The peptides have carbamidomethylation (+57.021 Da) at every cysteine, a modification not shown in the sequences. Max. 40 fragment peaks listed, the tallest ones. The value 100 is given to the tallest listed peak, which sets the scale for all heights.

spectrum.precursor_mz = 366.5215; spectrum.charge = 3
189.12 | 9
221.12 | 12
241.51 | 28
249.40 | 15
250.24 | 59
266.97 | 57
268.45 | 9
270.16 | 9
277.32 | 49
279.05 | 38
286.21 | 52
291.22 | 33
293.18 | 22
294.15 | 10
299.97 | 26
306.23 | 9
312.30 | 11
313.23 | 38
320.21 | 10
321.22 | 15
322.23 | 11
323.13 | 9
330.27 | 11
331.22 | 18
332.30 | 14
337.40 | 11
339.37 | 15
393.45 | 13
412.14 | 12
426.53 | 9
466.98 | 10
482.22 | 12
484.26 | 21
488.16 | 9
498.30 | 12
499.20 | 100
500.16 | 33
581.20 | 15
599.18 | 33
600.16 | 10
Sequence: no reliable match
Precursor neutral mass: 1096.543 Da

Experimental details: Sample source (organism): Homo sapiens. Sample conditions: strain: RPE-1; material: cell lysate; extract: GFP nanotrap immunoprecipitation; silac channels: GFP (light), GFP-SNX3 (medium), GFP-SNX12 (heavy). Proteolysis was carried out with trypsin. Fragmentation by CID; spectra measured on LTQ Orbitrap Velos. Fragment masses are of low resolution, good to about 0.5 m/z.